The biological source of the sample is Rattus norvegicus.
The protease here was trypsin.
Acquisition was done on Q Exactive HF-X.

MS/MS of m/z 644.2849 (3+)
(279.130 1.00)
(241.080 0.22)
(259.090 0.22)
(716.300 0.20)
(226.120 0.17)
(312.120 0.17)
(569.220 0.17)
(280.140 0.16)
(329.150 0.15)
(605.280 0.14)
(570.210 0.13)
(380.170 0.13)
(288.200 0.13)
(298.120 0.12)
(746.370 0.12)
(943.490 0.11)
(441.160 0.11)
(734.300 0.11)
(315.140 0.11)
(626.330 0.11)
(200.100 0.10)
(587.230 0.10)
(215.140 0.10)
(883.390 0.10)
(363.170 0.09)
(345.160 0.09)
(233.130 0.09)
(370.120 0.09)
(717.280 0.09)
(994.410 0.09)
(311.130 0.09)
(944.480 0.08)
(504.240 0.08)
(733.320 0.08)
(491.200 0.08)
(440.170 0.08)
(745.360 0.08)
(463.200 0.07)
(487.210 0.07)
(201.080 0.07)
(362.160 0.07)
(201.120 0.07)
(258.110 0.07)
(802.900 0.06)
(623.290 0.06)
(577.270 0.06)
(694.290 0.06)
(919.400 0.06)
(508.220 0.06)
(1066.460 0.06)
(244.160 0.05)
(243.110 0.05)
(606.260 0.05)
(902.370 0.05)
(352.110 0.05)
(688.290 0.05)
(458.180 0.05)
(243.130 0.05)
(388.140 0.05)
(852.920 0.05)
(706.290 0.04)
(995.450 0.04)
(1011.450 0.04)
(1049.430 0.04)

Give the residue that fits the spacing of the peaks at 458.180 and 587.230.
Difference 129.050, in line with glutamate (E) (residue mass 129.043).

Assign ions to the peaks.
b2 = 200.100, int(EE-H2O) = 241.080, int(EE) = 259.090, y2 = 279.130, b3-H2O = 311.130, b3-NH3 = 312.120, int(WQ) = 315.140, int(QHP) = 363.170, b4-H2O = 440.170, b4-NH3 = 441.160, b4 = 458.180, y4-NH3 = 487.210, y4 = 504.240, int(QNQH) = 508.220, b5-H2O = 569.220, b5-NH3 = 570.210, b5 = 587.230, a6 = 706.290, b6 = 734.300, y7 = 883.390, b7-H2O = 902.370, y8-NH3 = 994.410, y8 = 1011.450

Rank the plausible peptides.
QAEEEFWQNQHPQPY
Estimated confidence: very strong
Runners-up: nothing close

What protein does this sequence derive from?
NADH dehydrogenase [ubiquinone] 1 beta subcomplex subunit 9 (Ndufb9, B5DER0), residues 66 to 80.

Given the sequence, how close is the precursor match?
The error is +2.4 ppm, given a calculated m/z of 644.2833.

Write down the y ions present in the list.
y2, y4, y7 and y8.

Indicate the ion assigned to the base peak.
The peak at m/z 279.130 is y2: the last 2 residues (PY), charge 1+.